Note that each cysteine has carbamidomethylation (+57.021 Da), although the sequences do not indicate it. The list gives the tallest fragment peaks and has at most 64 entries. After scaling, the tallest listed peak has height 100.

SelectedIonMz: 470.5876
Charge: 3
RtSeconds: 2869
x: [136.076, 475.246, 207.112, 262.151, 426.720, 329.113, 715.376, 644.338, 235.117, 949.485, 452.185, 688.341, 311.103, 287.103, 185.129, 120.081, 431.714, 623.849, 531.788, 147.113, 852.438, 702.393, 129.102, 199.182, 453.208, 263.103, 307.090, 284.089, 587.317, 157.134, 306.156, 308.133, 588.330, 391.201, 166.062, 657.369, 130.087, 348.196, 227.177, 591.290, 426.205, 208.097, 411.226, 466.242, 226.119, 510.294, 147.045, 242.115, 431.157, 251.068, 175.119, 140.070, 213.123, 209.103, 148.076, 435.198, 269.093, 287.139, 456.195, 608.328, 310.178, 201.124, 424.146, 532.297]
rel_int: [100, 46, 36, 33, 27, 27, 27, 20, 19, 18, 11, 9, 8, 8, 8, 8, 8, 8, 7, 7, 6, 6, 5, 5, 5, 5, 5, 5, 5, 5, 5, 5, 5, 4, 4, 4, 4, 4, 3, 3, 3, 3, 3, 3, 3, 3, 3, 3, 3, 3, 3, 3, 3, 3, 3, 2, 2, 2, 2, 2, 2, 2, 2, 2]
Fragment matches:
  175.119 y(1)+ +R
  262.151 y(2)+ +S
  587.317 y(5)+ +PLD
  644.338 y(6)+ +G
  715.376 y(7)+ +A
  852.438 y(8)+ +H
  426.720 y(8)++
  949.485 y(9)+ +P
  475.246 y(9)++
  531.788 y(10)++ +L
  588.330 y(11)++ +I
  623.849 y(12)++ +A
  348.196 b(3)+ +YAI
  466.242 y(9)-H2O++
  207.112 a(2)+
  157.134 int(AI-CO)
  185.129 int(AI)
  199.182 int(IL-CO)
  209.103 int(HA)
  226.119 int(AGP)
  227.177 int(IL)
  235.117 int(PH)
  306.156 int(PHA)
  136.076 Y immonium
Matches: {"YAILPHAGPLDSR": "confident"}
PTMs: none
Elemental formula: C64H100N18O18
Matched intensity: 67%
Bond coverage: 10 of 12
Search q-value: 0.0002
Protein: Alpha-mannosidase (AO090005001458, Q2UPY6)
Position in protein: 946-958
Organism: Aspergillus oryzae
Measured neutral mass: 1408.741 Da

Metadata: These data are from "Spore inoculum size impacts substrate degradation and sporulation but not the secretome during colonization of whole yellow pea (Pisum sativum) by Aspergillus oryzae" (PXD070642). Species in the dataset: Lathyrus oleraceus and Aspergillus oryzae RIB40. Sample details: material: aqueous extract of colonized pea; time: 7 days; medium: whole yellow pea (solid-state fermentation). Protein digestion was performed with trypsin. Data acquired on Orbitrap Exploris 480.